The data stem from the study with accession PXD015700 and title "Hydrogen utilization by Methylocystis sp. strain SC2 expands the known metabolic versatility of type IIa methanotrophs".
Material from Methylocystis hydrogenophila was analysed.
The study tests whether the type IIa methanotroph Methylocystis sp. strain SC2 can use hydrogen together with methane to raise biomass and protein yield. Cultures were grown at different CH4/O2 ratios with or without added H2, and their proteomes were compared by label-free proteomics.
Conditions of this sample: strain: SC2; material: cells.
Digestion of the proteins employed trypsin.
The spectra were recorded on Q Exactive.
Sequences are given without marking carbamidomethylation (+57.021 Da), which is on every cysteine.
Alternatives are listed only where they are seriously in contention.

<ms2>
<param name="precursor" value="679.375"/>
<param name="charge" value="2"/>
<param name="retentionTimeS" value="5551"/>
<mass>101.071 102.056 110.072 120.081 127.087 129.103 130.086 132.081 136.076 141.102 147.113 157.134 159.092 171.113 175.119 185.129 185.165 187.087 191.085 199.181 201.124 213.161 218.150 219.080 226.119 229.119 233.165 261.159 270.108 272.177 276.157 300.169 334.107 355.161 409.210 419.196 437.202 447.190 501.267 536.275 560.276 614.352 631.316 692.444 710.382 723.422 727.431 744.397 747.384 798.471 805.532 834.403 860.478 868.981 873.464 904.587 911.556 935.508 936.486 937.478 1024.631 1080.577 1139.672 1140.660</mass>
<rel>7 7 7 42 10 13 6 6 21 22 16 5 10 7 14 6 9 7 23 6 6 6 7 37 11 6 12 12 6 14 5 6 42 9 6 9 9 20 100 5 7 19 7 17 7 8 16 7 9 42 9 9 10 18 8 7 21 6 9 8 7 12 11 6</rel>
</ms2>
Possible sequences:
#1 M[Oxidation]ADLLALLPQEK (99%)
Modified residues: oxidation on M1; Share of listed intensity explained: 55%; Source protein: Enoyl-[acyl-carrier-protein] reductase [NADH] (fabI_2, A0A9W6LQZ6); Precursor neutral mass: 1356.735 Da; Stretches of unproven order: M1-A2, P9-Q10
Peak annotations: y1 = 147.11; y2 = 276.16; y4 = 501.27; y5 = 614.35; y6 = 727.43; y7 = 798.47; y8 = 911.56; y9 = 1024.63; y10 = 1139.67; b2 = 219.08; b3 = 334.11; b4 = 447.19; b5 = 560.28; b6 = 631.32; b7 = 744.40; y1-H2O = 129.10; y1-NH3 = 130.09; b3-CH4SO = 270.11; a2 = 191.09; a4 = 419.20; LA-CO internal = 157.13; LA internal = 185.13; DL-CO internal = 201.12; PQ internal = 226.12; DL internal = 229.12; PQE internal = 355.16; immonium Q = 101.07; immonium E = 102.06